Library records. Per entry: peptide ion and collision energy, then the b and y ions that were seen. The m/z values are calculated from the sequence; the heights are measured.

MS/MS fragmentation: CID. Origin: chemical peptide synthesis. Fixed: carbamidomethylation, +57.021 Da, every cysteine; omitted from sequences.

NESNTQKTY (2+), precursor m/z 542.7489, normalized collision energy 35
```
182.0812/290 y1
244.0928/280 b2
283.1288/250 y2
331.1248/60 b3
401.6881/30 b7^2+
411.2238/210 y3
421.2061/50 y7^2+
445.1678/30 b4
452.2120/999 b8^2+
485.7274/60 y8^2+
640.3301/130 y5
674.2740/100 b6
754.3730/150 y6
802.3690/240 b7
841.4050/569 y7
903.4166/440 b8
```

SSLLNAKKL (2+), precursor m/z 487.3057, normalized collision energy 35
```
175.0713/116 b2
260.1969/488 y2
287.1896/23 y5^2+
288.1554/395 b3
343.7316/116 y6^2+
357.7109/12 b7^2+
388.2918/151 y3
400.2737/906 y7^2+
401.2395/500 b4
421.7584/337 b8^2+
443.7896/360 y8^2+
459.3289/244 y4
515.2824/70 b5
573.3719/999 y5
586.3195/209 b6
686.4559/941 y6
714.4145/163 b7
799.5400/232 y7
842.5094/209 b8
```

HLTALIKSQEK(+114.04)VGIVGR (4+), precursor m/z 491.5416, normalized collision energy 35
```
175.1190/30 y1
176.6026/10 b3^2+
222.6501/40 y4^2+
232.1404/70 y2
251.1503/90 b2
268.6632/10 b5^2+
300.6950/50 y6^2+
325.2052/40 b6^2+
331.2088/310 y3
352.1979/20 b3
367.2121/30 y9^3+
374.5486/20 b10^3+
389.2527/50 b7^2+
396.2228/20 y10^3+
421.7640/70 y7^2+
423.2350/70 b4
432.7687/40 b8^2+
438.9211/50 y11^3+
444.2929/210 y4
455.2613/250 b11^3+
476.6158/70 y12^3+
496.7980/30 b9^2+
501.3144/999 y5
507.2912/60 b13^3+
514.3105/30 y13^3+
536.3191/440 b5
537.9896/50 y14^3+
544.9859/150 b14^3+
550.3146/60 y9^2+
561.3193/240 b10^2+
571.6721/90 y15^3+
578.0087/50 b15^3+
593.8306/140 y10^2+
597.0159/20 b16^3+
600.3828/260 y6
609.3668/60 y16^3+
649.4032/270 b6
657.8781/80 y11^2+
682.3882/210 b11^2+
714.4201/30 y12^2+
731.9225/70 b12^2+
760.4332/40 b13^2+
770.9621/20 y13^2+
777.4981/10 b7
806.4807/20 y14^2+
816.9752/20 b14^2+
857.0045/10 y15^2+
```

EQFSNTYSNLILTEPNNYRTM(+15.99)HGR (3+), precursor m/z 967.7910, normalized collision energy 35
```
387.1954/62 y6^2+
405.1768/12 b3
525.7485/12 y8^2+
582.7700/25 y9^2+
606.2518/25 b5
617.2824/25 y5
631.2964/599 y10^2+
695.8177/375 y11^2+
707.2995/25 b6
746.3415/524 y12^2+
773.3835/25 y6
802.8835/999 y13^2+
859.4256/337 y14^2+
870.3629/75 b7
915.9676/162 y15^2+
936.4468/325 y7
957.3948/125 b8
1016.5051/649 y17^2+
1071.4377/12 b9
1098.0367/662 y18^2+
1148.5605/412 y19^2+
1164.5327/12 y9
1184.5219/37 b10
1193.5691/12 b20^2+
1205.5820/350 y20^2+
1249.0980/450 y21^2+
1261.5854/37 y10
1297.6060/25 b11
1322.6323/612 y22^2+
1335.6163/25 b22^2+
1410.6899/25 b12
1604.7598/12 y13
1640.7803/12 b14
```

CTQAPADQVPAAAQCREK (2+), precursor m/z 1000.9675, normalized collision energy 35
```
390.1442/80 b3
432.2565/40 y3
461.1813/140 b4
515.7585/30 y9^2+
592.2872/80 y4
629.2712/60 b6
686.8355/30 y12^2+
720.3458/90 y5
722.3541/10 y13^2+
744.2981/130 b7
770.8805/300 y14^2+
791.3829/170 y6
806.3990/160 y15^2+
862.4200/260 y7
863.3934/80 b16^2+
870.4283/30 y16^2+
872.3567/60 b8
920.9521/30 y17^2+
927.9147/40 b17^2+
933.4571/30 y8
971.4251/220 b9
1030.5099/999 y9
1129.5782/150 y10
1210.5521/30 b12
1257.6368/539 y11
1281.5892/50 b13
1372.6638/90 y12
1409.6478/20 b14
1443.7009/10 y13
1540.7537/370 y14
1611.7908/40 y15
1725.7795/10 b16
```

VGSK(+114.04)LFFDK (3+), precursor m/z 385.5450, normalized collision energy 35
```
147.1128/30 y1
157.0972/60 b2
205.1077/60 y3^2+
243.6372/90 b4^2+
244.1292/50 b3
262.1397/90 y2
278.6419/500 y4^2+
300.1792/430 b5^2+
335.1840/110 y5^2+
373.7134/490 b6^2+
409.2082/999 y3
447.2476/20 b7^2+
456.2529/40 y6^2+
486.2671/90 b4
499.7689/220 y7^2+
504.7611/30 b8^2+
528.2797/290 y8^2+
556.2766/799 y4
599.3511/270 b5
669.3607/80 y5
746.4196/30 b6
```

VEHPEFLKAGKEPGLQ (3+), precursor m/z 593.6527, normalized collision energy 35
```
229.1183/35 b2
366.1772/163 b3
400.2191/35 y8^2+
414.2347/81 y4
464.2665/70 y9^2+
490.7636/23 b8^2+
520.8086/35 y10^2+
526.2822/46 b9^2+
543.2773/23 y5
554.7929/105 b10^2+
658.8641/35 y12^2+
671.3723/23 y6
683.3617/58 b12^2+
707.3904/999 y13^2+
728.3937/128 y7
739.3409/35 b6
760.3988/58 b14^2+
775.9199/395 y14^2+
799.4308/221 y8
816.9409/523 b15^2+
840.4412/58 y15^2+
852.4250/151 b7
927.5258/23 y9
980.5200/12 b8
1040.6099/12 y10
```

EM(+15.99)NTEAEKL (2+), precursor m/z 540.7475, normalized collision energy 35
```
230.6419/20 y4^2+
260.1969/789 y2
277.0853/40 b2
345.6871/20 y6^2+
389.2395/330 y3
391.1282/30 b3
402.7085/10 y7^2+
460.2766/999 y4
475.2002/170 b8^2+
476.2262/40 y8^2+
492.1759/20 b4
589.3192/509 y5
621.2184/50 b5
690.3668/190 y6
692.2556/40 b6
804.4098/599 y7
821.2982/200 b7
949.3931/50 b8
```

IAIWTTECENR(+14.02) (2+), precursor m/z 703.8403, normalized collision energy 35
```
298.2125/120 b3
303.1775/80 y2
432.2201/90 y3
462.1980/10 y7^2+
484.2918/280 b4
555.2377/330 y8^2+
585.3395/140 b5
592.2508/340 y4
611.7797/789 y9^2+
647.2982/230 y10^2+
686.3872/470 b6
721.2933/270 y5
815.4298/80 b7
822.3411/659 y6
923.3887/999 y7
975.4604/40 b8
1104.5031/50 b9
1109.4680/829 y8
1218.5459/50 b10
1222.5521/70 y9
```

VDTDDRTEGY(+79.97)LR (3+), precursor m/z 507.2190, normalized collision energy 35
```
215.1026/100 b2
316.1503/10 b3
431.1772/20 b4
466.7014/40 b8^2+
487.7264/30 y7^2+
495.2122/170 b9^2+
545.2399/150 y8^2+
588.2542/60 y4
602.7534/80 y9^2+
653.2772/999 y10^2+
702.3053/220 b6
710.7906/320 y11^2+
```

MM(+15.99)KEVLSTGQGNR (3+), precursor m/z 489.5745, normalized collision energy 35
```
266.1353/100 y5^2+
279.0832/50 b2
289.1619/50 y2
316.6592/300 y6^2+
346.1833/500 y3
360.1752/699 y7^2+
374.6902/549 b6^2+
416.7172/200 y8^2+
418.2062/150 b7^2+
466.2514/150 y9^2+
468.7301/599 b8^2+
474.2419/649 y4
531.2634/999 y5
561.2701/250 b10^2+
589.7808/50 b11^2+
594.8202/350 y11^2+
632.3110/400 y6
635.2891/150 b5
646.8023/50 b12^2+
668.3379/300 y12^2+
719.3431/549 y7
748.3732/400 b6
835.4052/150 b7
```

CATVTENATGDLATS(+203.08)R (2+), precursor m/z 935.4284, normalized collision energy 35
```
333.1227/110 b3
432.1911/190 b4
533.2388/120 b5
547.7698/490 y9^2+
566.2780/230 y3
637.3151/360 y4
662.2814/529 b6
719.8364/949 y12^2+
750.3992/160 y5
769.3707/50 y13^2+
776.3243/120 b7
819.8945/150 y14^2+
847.3615/779 b8
865.4261/120 y6
922.4476/200 y7
948.4091/420 b9
1005.4306/799 b10
1023.4953/280 y8
1094.5323/210 y9
1120.4575/509 b11
1208.5753/190 y10
1233.5416/529 b12
1304.5787/999 b13
1337.6179/70 y11
1405.6263/599 b14
1438.6656/180 y12
1537.7340/60 y13
1638.7817/20 y14
1709.8188/10 y15
```

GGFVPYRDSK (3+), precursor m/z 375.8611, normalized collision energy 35
```
115.0502/40 b2
147.1128/20 y1
175.0895/20 y3^2+
234.1448/210 y2
262.1186/130 b3
334.6718/20 y5^2+
361.1870/200 b4
383.1981/380 y6^2+
389.2057/20 b7^2+
432.7323/559 y7^2+
446.7192/80 b8^2+
458.2398/10 b5
490.2352/20 b9^2+
505.2729/10 y4
506.2665/999 y8^2+
534.7773/30 y9^2+
```